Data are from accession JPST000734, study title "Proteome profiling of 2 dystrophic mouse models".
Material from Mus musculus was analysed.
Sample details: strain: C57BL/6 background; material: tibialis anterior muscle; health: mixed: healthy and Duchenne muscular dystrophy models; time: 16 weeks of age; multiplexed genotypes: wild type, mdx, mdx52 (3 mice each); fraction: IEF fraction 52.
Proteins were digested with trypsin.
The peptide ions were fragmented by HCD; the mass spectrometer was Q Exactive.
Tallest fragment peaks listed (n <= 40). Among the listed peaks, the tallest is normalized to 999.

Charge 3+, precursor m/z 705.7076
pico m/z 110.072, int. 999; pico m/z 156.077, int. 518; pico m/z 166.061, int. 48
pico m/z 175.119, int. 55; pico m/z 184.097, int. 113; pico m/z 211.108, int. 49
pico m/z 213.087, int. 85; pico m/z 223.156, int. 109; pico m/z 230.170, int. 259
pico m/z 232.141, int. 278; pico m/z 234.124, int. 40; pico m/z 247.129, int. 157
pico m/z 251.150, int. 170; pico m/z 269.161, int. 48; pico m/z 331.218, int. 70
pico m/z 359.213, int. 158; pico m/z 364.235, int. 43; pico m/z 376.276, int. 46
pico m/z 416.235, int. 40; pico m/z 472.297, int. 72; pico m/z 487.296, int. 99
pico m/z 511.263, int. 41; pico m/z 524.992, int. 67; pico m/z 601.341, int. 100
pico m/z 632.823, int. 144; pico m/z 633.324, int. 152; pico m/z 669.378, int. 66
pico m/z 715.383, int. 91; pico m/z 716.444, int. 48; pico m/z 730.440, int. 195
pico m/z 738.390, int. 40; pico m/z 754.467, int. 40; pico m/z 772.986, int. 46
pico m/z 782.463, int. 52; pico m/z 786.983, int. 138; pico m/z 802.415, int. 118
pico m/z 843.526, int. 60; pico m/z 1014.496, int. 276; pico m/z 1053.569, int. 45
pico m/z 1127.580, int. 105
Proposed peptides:
1. [+229.1629]-ELENSPDIHIVQAGNLH (99%)
Modified residues: a TMT 6/10/11-plex tag on the N-terminus
Molecular formula: C89[13C]4H148N25[15N]O30
Calculated mass: 2114.0959 Da
Intensity explained: 66%
Bonds covered: 12 of 16
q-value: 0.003
Termini: one end was not made by the enzyme
Residues whose order the peaks leave open: P6-D7, V11-Q12, A13-N15
Peak annotations:
110.072  Imm-H
156.077  y(1)
213.087  internal PD
230.170  cleaved tag
251.150  y(2)-H2O
269.161  y(2)
331.218  a(1)
359.213  b(1)
364.235  internal IHI
472.297  b(2)
511.263  y(5)
601.341  b(3)
632.823  b(9)++
633.324  b(9)++ M+1
715.383  b(4)
738.390  y(7)
802.415  b(5)
1014.496  b(7)
1127.580  b(8)